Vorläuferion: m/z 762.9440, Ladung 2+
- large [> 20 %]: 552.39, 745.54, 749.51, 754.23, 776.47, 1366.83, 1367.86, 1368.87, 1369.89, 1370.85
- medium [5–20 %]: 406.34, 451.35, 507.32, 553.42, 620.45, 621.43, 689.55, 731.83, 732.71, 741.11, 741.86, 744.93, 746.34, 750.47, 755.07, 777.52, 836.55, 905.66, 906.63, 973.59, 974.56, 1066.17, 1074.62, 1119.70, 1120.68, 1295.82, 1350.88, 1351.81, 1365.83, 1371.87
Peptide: [TMTpro]-TTIESHTK[TMTpro] 99%
Modifications: a TMTpro tag on the N-terminus and a TMTpro tag on K8
Formula: C54[13C]14H115N13[15N]4O21
Matched intensity: 49%
Bonds covered: 7 of 7
From protein: Nuclear pore complex protein Nup214 (NUP214, P35658)
Protein's organism: Homo sapiens
Residues whose order the peaks leave open: none
Peaks accounted for: y1 +K[TMTpro] at 451.35, y2 +T at 552.39, y3 +H at 689.55, y4 +S at 776.47, y5 +E at 905.66, y7 +TI at 1119.70, b1 +[TMTpro]-T at 406.34, b2 +T at 507.32, b3 +I at 620.45, b4 +E at 749.51, b5 +S at 836.55, b6 +H at 973.59, b7 +T at 1074.62, precursor-H2O^2+ at 754.23, y2 isotope at 553.42, b3 isotope at 621.43, b4 isotope at 750.47, y4 isotope at 777.52, y5 isotope at 906.63, y7 isotope at 1120.68

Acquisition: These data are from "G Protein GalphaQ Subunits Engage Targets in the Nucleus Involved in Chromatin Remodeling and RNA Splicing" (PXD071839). Taxonomy: Homo sapiens. The sample: strain: HEK293A; material: cells; extract: streptavidin pulldown of biotinylated proteins; multiplexed conditions: Galphaq(Q209L)-TurboID, Galphaq(wild type)-TurboID, TurboID-CaaX control. Digestion protease: trypsin. Setup: Orbitrap Fusion, CID. Fragment tolerance: 0.5 m/z.